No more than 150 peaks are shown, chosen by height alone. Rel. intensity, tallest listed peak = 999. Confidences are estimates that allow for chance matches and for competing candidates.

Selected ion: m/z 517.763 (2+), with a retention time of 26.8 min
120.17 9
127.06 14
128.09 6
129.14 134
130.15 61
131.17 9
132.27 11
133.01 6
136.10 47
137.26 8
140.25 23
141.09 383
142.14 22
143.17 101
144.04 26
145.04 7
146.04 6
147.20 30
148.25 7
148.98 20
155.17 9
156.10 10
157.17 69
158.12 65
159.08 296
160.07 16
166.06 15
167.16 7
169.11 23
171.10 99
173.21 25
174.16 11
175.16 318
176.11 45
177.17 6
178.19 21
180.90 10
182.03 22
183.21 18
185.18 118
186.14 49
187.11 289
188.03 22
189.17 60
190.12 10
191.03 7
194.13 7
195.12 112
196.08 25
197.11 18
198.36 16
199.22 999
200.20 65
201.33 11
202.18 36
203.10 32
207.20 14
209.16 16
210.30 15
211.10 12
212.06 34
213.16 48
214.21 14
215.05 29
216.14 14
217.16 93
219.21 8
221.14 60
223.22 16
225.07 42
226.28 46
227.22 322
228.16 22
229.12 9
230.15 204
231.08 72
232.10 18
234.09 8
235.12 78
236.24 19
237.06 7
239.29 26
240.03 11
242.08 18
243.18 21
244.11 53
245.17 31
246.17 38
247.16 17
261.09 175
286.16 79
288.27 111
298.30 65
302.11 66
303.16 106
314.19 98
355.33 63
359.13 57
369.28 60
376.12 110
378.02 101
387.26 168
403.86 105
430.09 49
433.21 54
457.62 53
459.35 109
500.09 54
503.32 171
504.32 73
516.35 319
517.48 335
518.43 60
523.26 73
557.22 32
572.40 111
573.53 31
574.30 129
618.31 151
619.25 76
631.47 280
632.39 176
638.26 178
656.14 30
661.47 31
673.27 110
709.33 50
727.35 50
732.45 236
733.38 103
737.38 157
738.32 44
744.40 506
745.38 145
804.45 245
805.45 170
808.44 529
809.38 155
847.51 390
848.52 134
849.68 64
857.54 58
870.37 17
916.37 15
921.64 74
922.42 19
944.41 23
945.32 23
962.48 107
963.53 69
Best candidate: IIAVDM(ox)DNK [near certain]
Calculated mass: 1033.5114 Da | Intensity explained: 23% | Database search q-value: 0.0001 | Source protein: Zinc-dependent alcohol dehydrogenase AdhE2 (adhE2, I7GBX4) | Position in protein: 207-215 | Organism: Mycolicibacterium smegmatis | Precursor neutral mass: 1033.511 Da | Order taken from the database: none
Assignments:
a2: 199.22
y7: 808.44
b2: 227.22
y5: 638.26
y2: 261.09
y6: 737.38
y7 isotope: 809.38
y1-H2O: 129.14
y3: 376.12
y4: 523.26
b3: 298.30
y6 isotope: 738.32
y1: 147.20
y2-H2O: 243.18

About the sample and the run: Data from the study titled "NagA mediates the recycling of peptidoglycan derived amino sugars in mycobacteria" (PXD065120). This sample is of Mycolicibacterium smegmatis origin. Recorded for this sample: material: whole cells; medium: Middlebrook 7H9; time: mid-exponential phase (OD600 0.8); genotype: wild type. Digestion of the proteins employed trypsin. Tandem mass spectra were obtained on Orbitrap Fusion. Expect fragment mass errors of up to 0.5 m/z.